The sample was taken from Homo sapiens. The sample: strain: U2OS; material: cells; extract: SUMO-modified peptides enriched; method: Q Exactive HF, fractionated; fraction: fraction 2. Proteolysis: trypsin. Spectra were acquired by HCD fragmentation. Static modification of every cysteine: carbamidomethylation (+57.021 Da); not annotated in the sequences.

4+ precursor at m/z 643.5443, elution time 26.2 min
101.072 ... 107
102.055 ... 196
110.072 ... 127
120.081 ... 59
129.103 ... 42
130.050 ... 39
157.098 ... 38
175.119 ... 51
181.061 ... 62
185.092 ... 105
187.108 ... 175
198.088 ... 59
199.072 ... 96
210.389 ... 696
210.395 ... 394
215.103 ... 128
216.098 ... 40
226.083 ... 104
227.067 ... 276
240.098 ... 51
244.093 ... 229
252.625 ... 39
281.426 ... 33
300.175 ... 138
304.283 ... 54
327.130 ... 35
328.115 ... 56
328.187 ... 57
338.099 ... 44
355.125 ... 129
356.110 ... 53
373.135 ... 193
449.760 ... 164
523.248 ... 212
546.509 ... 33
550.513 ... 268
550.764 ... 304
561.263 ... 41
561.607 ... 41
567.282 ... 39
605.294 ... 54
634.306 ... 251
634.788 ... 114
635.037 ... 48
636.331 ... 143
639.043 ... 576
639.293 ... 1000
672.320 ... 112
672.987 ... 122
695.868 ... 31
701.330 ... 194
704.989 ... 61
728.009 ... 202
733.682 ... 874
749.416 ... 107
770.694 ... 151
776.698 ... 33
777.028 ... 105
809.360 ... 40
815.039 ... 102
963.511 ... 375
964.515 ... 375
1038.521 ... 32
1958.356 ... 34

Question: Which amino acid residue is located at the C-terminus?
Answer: R (arginine).

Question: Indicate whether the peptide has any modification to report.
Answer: No reportable modification.

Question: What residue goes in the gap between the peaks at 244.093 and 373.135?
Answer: Taking the difference yields 129.042, in agreement with glutamate (E), residue mass 129.043.

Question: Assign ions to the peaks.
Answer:
ion	m/z
y1	175.119
y6(2+)	449.760
y6(3+)	300.175
y13(3+)	567.282
y14(3+)	605.294
y15(3+)	634.306
y16(3+)	672.320
y17(3+)	701.330
y18(3+)	733.682
y18(4+)	550.513
y19(3+)	776.698
y20(3+)	815.039
b2	244.093
b3	373.135
b2-18	226.083
b2-17	227.067
b3-18	355.125
b3-17	356.110
a1	101.072
a2	216.098
prec-18(4+)	639.043
prec-17(4+)	639.293
int PS-28	157.098
int PS	185.092
immonium E	102.055
y18(4+)+i	550.764

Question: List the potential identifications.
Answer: QDEPSNSNQEINSDDRRPQWR
Chance of being right: 0.99
Not ruled out: none